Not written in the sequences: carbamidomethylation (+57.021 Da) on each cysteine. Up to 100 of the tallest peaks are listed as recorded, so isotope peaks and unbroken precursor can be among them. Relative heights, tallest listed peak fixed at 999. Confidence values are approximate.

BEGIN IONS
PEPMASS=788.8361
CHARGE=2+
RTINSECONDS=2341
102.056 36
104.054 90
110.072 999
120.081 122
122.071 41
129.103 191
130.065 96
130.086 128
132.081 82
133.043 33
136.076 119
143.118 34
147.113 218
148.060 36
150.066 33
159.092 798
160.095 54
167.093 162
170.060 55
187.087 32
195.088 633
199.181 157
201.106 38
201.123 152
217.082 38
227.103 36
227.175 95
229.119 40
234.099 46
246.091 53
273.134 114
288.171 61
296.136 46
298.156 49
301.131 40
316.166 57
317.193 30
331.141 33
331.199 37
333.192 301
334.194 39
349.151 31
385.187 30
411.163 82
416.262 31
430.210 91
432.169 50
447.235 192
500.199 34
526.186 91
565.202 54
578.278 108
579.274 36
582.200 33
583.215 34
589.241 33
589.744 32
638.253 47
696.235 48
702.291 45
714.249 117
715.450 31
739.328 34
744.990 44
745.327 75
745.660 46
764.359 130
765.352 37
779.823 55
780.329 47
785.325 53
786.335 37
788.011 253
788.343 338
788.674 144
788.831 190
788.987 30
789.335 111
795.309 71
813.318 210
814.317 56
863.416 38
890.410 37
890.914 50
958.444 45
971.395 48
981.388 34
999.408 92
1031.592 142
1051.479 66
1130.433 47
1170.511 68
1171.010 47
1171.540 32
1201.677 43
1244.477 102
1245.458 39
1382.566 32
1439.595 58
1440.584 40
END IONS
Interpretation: HGTDDGMVWMNWK (very strong, 99%)
Mods: none | Elemental formula: C69H97N19O20S2 | Matched intensity: 65% | Bond coverage: 12 of 12 | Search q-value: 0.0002 | Stretches of unproven order: none
Fragment matches: 147.113 y1, 333.192 y2, 447.235 y3, 578.278 y4, 764.359 y5, 863.416 y6, 1051.479 y8, 1382.566 y11, 1439.595 y12, 195.088 b2, 296.136 b3, 411.163 b4, 526.186 b5, 583.215 b6, 714.249 b7, 813.318 b8, 999.408 b9, 500.199 b9²⁺, 1130.433 b10, 1244.477 b11, 129.103 y1-H2O, 130.086 y1-NH3, 316.166 y2-NH3, 430.210 y3-NH3, 565.202 b6-H2O, 696.235 b7-H2O, 795.309 b8-H2O, 981.388 b9-H2O, 167.093 a2, 785.325 a8, 779.823 prec-H2O²⁺, 788.831 prec²⁺, 217.082 int. TD, 246.091 int. MN, 273.134 int. NW-CO, 301.131 int. NW, 432.169 int. WMN, 104.054 imm. M, 110.072 imm. H, 159.092 imm. W, 160.095 imm. W isotope, 334.194 y2 isotope, 780.329 prec-H2O²⁺ isotope, 786.335 a8 isotope, 789.335 prec²⁺ isotope, 814.317 b8 isotope

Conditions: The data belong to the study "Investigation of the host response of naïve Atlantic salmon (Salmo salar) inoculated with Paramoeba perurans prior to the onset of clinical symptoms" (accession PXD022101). The analysed material came from Salmo salar. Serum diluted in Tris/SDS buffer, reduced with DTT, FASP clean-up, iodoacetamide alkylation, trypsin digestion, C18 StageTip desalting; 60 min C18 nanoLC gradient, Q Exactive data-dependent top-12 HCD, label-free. Sample conditions: material: blood serum. Digestion of the proteins employed trypsin. Spectra were acquired by HCD fragmentation; the instrument was Q Exactive.